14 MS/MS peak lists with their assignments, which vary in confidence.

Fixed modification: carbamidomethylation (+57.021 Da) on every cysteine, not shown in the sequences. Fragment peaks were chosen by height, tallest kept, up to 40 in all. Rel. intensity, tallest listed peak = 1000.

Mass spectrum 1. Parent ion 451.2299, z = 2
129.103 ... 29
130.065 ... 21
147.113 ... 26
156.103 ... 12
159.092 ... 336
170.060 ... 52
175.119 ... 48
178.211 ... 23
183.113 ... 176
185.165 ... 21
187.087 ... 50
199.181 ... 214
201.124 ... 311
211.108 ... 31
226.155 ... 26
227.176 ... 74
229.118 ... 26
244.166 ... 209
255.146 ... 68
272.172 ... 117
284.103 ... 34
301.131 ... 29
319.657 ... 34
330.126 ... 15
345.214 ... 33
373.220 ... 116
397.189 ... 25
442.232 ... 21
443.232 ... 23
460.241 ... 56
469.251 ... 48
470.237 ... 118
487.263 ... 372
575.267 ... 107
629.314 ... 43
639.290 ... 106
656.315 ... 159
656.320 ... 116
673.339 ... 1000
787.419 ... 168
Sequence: EVWNTPR
Certainty: strong, 90%
Modified residues: none
Formula: C40H60N12O12
Intensity explained: 62%
From protein: Male-enhanced antigen 1 (LOC113497358, A0A7E5VWG8)
Protein positions: 86-92
Protein's organism: Trichoplusia ni
Matched peaks: 159.092 W immonium | 175.119 y_1 | 201.124 a_2 | 211.108 b_2-H2O | 229.118 b_2 | 255.146 y_2-NH3 | 272.172 y_2 | 301.131 internal WN | 373.220 y_3 | 397.189 b_3-H2O | 469.251 y_4-H2O | 470.237 y_4-NH3 | 487.263 y_4 | 656.315 y_5-NH3 | 673.339 y_5

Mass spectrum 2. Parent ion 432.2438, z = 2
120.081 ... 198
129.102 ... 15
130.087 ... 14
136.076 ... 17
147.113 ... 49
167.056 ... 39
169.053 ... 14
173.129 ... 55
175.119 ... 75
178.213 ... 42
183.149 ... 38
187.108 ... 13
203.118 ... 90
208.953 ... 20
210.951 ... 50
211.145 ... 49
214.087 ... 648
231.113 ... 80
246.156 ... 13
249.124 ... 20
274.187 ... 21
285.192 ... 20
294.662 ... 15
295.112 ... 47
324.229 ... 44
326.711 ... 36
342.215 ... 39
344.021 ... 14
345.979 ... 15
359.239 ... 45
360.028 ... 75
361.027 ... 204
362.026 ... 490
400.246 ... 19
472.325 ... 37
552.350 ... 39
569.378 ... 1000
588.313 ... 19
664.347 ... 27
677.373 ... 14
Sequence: FM(ox)PILAR
Certainty: strong, 90%
Modified residues: oxidation on M2
Formula: C40H66N10O9S
Intensity explained: 46%
Matched peaks: 120.081 F immonium | 175.119 y_1 | 183.149 internal PI-CO | 211.145 internal PI | 231.113 b_2-CH4SO | 246.156 y_2 | 285.192 y_5++ | 295.112 b_2 | 324.229 internal PIL | 342.215 y_3-NH3 | 359.239 y_3 | 400.246 p-CH4SO++ | 472.325 y_4 | 552.350 y_5-NH3 | 569.378 y_5

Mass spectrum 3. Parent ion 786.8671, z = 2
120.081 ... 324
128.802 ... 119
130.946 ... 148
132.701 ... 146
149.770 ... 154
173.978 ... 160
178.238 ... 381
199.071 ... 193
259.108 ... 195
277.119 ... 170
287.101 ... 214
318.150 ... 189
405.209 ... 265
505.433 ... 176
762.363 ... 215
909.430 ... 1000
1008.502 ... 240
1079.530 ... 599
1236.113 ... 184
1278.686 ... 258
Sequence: none found

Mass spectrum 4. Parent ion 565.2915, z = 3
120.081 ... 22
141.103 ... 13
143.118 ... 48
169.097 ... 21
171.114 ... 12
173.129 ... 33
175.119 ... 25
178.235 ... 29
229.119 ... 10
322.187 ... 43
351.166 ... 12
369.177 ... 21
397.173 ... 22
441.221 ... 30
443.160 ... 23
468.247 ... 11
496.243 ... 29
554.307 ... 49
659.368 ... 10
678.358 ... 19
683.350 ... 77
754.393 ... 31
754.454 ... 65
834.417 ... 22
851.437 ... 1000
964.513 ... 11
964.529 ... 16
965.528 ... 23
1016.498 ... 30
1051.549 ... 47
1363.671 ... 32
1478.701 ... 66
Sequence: unassigned

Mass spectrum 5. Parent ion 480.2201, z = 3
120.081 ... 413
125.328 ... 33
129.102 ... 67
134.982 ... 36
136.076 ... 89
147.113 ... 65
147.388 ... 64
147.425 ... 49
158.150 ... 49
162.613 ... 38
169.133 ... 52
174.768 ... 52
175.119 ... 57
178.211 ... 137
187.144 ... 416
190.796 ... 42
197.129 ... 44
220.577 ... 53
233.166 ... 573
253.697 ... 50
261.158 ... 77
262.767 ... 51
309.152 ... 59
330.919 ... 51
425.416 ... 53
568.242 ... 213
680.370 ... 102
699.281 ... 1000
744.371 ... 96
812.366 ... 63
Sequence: unknown

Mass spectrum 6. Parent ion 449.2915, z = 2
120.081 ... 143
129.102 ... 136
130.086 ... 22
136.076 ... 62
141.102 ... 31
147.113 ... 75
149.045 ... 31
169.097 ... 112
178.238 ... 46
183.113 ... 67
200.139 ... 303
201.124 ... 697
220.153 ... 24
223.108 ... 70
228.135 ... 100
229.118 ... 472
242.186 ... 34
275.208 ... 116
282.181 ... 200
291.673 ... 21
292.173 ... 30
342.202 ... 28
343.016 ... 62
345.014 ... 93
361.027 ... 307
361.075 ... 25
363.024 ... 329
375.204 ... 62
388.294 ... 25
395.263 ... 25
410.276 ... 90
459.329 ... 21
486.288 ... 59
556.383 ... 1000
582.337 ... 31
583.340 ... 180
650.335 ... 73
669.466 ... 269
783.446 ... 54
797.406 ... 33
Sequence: DLLPAIKK
Certainty: strong, 95%
Modified residues: none
Formula: C42H76N10O11
Intensity explained: 60%
From protein: Trifunctional purine biosynthetic protein adenosine-3 (LOC113499068, A0A7E5W3W1)
Protein positions: 667-674
Protein's organism: Trichoplusia ni
Matched peaks: 129.102 y_1-H2O | 130.086 y_1-NH3 | 141.102 internal PA-CO | 147.113 y_1 | 169.097 internal PA | 201.124 a_2 | 229.118 b_2 | 242.186 internal IK | 275.208 y_2 | 282.181 internal LPA | 342.202 b_3 | 388.294 y_3 | 395.263 internal LLPA | 410.276 internal PAIK | 459.329 y_4 | 556.383 y_5 | 669.466 y_6

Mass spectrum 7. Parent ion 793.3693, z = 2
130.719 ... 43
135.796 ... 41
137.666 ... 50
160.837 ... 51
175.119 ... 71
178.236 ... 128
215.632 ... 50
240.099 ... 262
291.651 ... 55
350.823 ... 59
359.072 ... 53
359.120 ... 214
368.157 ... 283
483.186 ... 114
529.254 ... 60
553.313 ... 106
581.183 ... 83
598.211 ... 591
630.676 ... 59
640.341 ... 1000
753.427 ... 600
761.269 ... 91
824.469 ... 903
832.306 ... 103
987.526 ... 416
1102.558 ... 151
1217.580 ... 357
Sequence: none found

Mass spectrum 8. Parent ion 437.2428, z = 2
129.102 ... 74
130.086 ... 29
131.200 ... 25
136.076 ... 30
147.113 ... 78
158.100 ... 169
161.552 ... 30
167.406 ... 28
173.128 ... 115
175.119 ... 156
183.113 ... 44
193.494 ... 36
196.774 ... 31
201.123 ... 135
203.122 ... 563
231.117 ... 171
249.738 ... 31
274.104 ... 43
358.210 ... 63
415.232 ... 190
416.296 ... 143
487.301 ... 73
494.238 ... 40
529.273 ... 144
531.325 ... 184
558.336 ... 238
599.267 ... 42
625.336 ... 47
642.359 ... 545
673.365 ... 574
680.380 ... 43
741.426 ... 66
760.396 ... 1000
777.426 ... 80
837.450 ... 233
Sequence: ISDALQAR
Certainty: strong, 90%
Modified residues: none
Formula: C36H64N12O13
Intensity explained: 43%
From protein: Acylglycerol kinase, mitochondrial (LOC113497723, A0A7E5VY05)
Protein positions: 363-370
Protein's organism: Trichoplusia ni
Matched peaks: 173.128 a_2 | 175.119 y_1 | 183.113 b_2-H2O | 201.123 b_2 | 274.104 internal SDA | 487.301 y_4 | 558.336 y_5 | 673.365 y_6 | 760.396 y_7

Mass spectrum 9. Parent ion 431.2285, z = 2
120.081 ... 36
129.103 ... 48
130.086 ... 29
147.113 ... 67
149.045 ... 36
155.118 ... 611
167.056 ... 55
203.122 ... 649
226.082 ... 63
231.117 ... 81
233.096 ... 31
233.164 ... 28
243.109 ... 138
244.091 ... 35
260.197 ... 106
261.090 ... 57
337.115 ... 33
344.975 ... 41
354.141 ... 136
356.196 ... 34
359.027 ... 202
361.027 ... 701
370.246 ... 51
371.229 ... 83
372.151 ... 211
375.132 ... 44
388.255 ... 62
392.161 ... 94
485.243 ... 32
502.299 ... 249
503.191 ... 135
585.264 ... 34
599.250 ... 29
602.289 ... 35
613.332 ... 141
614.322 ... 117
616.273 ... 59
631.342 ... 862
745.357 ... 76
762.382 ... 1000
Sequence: VMENQLK
Certainty: very strong, 98%
Modified residues: none
Formula: C36H64N10O12S
Intensity explained: 67%
From protein: Spermine synthase (LOC113502268, A0A7E5WHD9)
Protein positions: 98-104
Protein's organism: Trichoplusia ni
Matched peaks: 129.103 y_1-H2O | 130.086 y_1-NH3 | 147.113 y_1 | 203.122 a_2 | 231.117 b_2 | 233.096 internal ME-CO | 243.109 internal NQ | 260.197 y_2 | 261.090 internal ME | 354.141 internal ENQ-H2O | 356.196 internal NQL | 370.246 y_3-H2O | 371.229 y_3-NH3 | 372.151 internal ENQ | 375.132 internal MEN | 388.255 y_3 | 502.299 y_4 | 503.191 internal MENQ | 613.332 y_5-H2O | 614.322 y_5-NH3 | 631.342 y_5 | 745.357 y_6-NH3 | 762.382 y_6

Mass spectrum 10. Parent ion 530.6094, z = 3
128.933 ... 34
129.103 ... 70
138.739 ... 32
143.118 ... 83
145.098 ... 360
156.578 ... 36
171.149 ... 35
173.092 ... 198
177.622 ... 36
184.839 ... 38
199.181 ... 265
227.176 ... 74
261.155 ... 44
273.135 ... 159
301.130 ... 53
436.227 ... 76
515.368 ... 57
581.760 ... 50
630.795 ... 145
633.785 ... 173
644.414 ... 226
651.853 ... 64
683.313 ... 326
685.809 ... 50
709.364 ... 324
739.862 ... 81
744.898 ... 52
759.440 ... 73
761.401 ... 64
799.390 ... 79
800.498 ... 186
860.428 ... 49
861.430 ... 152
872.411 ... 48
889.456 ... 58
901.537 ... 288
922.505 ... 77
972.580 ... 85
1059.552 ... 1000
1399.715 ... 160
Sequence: unidentified

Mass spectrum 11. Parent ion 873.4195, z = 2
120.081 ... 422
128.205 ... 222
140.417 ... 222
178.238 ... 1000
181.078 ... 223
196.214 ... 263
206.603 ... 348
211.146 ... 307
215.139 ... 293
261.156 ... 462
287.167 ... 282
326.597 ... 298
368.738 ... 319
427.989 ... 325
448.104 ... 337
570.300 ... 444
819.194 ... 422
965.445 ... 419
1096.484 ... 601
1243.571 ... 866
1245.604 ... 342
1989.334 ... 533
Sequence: not identified

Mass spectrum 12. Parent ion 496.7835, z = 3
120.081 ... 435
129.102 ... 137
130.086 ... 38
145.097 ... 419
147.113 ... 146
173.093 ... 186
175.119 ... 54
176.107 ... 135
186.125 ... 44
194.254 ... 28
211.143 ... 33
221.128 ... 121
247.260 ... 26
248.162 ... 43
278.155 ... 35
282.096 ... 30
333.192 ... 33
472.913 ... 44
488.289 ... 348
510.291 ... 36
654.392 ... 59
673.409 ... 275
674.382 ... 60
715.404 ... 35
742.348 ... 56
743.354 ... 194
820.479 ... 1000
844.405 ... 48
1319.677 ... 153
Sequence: no reliable match

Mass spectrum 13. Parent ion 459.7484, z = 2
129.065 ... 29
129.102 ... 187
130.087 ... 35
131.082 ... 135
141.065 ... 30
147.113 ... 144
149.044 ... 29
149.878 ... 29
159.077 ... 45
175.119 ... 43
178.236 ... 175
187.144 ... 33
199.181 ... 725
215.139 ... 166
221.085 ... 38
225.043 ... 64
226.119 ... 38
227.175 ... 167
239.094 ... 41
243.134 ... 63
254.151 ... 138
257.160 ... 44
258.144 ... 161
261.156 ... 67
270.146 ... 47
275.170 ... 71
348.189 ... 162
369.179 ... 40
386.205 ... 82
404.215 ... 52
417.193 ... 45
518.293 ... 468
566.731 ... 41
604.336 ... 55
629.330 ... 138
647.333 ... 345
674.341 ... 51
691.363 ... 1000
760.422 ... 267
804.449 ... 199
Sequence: GTLEGLSNK
Certainty: strong, 95%
Modified residues: none
Formula: C38H67N11O15
Intensity explained: 41%
From protein: Integrin alpha-PS4-like isoform X1 (LOC113497504, A0A7E5VXN6)
Protein positions: 424-432
Protein's organism: Trichoplusia ni
Matched peaks: 129.102 y_1-H2O | 130.087 y_1-NH3 | 131.082 a_2 | 141.065 b_2-H2O | 147.113 y_1 | 159.077 b_2 | 254.151 b_3-H2O | 258.144 internal GLS | 261.156 y_2 | 348.189 y_3 | 518.293 y_5 | 629.330 y_6-H2O | 647.333 y_6 | 760.422 y_7

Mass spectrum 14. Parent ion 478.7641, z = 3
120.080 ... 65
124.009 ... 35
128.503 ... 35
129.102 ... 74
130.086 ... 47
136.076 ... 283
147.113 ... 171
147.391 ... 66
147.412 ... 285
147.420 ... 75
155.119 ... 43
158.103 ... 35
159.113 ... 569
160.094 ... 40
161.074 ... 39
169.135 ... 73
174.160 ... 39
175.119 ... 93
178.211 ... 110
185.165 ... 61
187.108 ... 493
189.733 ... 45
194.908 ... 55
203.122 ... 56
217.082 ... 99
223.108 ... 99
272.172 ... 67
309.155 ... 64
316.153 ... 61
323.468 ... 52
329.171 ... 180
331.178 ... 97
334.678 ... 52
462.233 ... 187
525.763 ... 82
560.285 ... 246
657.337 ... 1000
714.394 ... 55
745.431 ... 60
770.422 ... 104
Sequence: not identified

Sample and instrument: Species in the dataset: Spodoptera frugiperda and Trichoplusia ni. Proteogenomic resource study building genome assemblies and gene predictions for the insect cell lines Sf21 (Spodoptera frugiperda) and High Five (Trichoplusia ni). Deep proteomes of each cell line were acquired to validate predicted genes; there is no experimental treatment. Enzymatic digestion was performed using trypsin. The peak lists were processed by MaxQuant, which moves fragments of known charge to their 1+ m/z.